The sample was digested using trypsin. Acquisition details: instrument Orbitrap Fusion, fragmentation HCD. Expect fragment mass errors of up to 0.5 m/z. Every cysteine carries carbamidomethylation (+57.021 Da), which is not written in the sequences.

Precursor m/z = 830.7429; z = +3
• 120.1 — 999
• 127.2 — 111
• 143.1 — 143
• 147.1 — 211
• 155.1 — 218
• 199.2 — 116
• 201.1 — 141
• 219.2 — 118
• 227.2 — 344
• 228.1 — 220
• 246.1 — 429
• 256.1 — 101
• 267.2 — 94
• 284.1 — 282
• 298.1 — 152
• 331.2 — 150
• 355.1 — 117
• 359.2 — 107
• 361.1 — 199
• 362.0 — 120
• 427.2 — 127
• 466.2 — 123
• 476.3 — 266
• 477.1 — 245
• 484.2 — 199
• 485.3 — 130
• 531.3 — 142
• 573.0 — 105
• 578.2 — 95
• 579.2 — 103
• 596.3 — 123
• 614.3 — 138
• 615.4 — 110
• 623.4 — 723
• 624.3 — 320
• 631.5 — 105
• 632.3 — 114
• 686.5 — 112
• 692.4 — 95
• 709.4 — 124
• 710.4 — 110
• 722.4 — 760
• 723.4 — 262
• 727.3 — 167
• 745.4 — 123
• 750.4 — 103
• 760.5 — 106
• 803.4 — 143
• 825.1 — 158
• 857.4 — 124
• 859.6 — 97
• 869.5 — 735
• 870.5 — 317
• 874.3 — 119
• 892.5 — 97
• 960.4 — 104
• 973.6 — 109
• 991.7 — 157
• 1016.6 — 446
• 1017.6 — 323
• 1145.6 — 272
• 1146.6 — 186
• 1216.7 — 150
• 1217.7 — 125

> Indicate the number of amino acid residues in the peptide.
23 residues long.

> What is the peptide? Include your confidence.
STGIGDTIFVGPEAEFFVFDDVK
Posterior probability: 99%

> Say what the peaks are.
  147.1 y1
  361.1 y3
  476.3 y4
  623.4 y5
  722.4 y6
  869.5 y7
  1016.6 y8
  1216.7 y10
  750.4 y13++
  359.2 b4
  531.3 b6
  632.3 b7
  745.4 b8
  892.5 b9
  991.7 b10
  614.3 b7-H2O
  973.6 b10-H2O
  246.1 b3 or y2
  1145.6 y9 or b12
  120.1 imm F
  624.3 y5 13C
  723.4 y6 13C
  870.5 y7 13C
  1017.6 y8 13C
  1217.7 y10 13C

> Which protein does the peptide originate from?
Glutamine synthetase (glnA, A0A1S1P5A7), residues 119 to 141.

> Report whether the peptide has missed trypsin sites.
No.

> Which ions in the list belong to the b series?
b4, b6, b7, b8, b9 and b10.